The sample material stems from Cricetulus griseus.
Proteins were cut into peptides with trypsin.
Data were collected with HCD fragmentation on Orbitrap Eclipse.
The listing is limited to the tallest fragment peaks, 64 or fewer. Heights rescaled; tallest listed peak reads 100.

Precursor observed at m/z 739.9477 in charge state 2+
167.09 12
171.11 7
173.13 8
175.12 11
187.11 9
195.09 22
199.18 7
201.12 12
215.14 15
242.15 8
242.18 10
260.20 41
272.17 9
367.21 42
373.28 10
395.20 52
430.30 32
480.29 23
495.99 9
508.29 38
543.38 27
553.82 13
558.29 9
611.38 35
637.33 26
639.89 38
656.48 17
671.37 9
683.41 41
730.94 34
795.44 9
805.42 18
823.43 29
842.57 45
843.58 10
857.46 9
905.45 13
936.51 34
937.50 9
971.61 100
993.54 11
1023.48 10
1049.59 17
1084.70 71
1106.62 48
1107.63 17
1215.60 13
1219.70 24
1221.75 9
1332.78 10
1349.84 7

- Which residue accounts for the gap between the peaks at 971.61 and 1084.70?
  Subtraction gives 113.09, which matches the residue mass of leucine or isoleucine (L/I) (113.08).

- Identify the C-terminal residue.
  K = lysine.

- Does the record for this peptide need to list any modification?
  None.

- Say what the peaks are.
  971.61 y9; 1084.70 y10; 395.20 b4; 1106.62 b11; 842.57 y8; 367.21 a4; 683.41 y13++; 260.20 y2; 508.29 b5; 639.89 y12++; 611.38 y11++; 936.51 b9; 730.94 prec-H2O++; 430.30 y4; 823.43 b8; 543.38 y5; 637.33 b6; 1219.70 b12; 480.29 a5; 195.09 internal GH; 805.42 b8-H2O; 656.48 y6; 1049.59 b10; 553.82 b11++; 167.09 internal GH-CO; 201.12 b2; 373.28 y3; 242.18 y2-H2O; 1332.78 b13; 1221.75 y11; 795.44 a8; 187.11 internal SV; 173.13 a2; 171.11 internal LG

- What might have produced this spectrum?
  LSGHLESVILGLLK (99%)

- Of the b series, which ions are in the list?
  b2, b4, b5, b6, b8, b9, b10, b11, b12 and b13.

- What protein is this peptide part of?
  Annexin (Anxa2, A0A8C2QG32), residues 91 to 104 (not unique: other genes encoding it, 1).

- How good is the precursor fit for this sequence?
  Calculated m/z 739.9507 implies an error of -4.0 ppm.

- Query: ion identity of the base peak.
  m/z 971.61 represents y9, namely the last 9 residues (ESVILGLLK), charge 1+.